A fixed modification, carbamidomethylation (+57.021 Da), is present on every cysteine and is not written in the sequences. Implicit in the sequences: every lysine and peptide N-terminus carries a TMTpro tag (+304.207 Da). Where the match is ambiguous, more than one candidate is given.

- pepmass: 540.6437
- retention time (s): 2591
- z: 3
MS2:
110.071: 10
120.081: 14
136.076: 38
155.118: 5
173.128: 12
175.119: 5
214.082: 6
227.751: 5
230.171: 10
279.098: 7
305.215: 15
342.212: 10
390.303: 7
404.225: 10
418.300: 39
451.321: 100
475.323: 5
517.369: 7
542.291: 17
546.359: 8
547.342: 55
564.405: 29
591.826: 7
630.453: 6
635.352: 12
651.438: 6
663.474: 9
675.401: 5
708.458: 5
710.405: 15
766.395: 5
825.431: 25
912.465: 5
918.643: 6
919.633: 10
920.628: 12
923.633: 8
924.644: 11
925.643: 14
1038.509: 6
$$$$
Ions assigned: 451.321 is y1 +K, 564.405 is y2 +L, 651.438 is y3 +S, 708.458 is y4 +G, 418.300 is b1 +L, 547.342 is b2 +E, 710.405 is b3 +Y, 825.431 is b4 +D, 912.465 is b5 +S, 1038.509 is b7-H2O, 390.303 is a1, 279.098 is int. YD, 136.076 is immonium Y, 305.215 is tag ion
Candidates, best first:
- LEYDSGSLK	99%
Modified residues: only the fixed ones
Molecular formula: C60[13C]14H120N12[15N]4O23
Bonds covered: 8 of 8
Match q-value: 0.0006
Protein match: Neuron navigator 1 (NAV1, Q8NEY1)
Location: 484-492
Organism: Homo sapiens
Neutral mass: 1618.909 Da

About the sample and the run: The material is from Homo sapiens. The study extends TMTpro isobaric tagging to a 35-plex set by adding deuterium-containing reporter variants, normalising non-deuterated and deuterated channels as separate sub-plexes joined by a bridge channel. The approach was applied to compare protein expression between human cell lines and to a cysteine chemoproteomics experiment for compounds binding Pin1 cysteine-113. The sample: material: cells. Proteins were digested with trypsin. Fragmentation by HCD.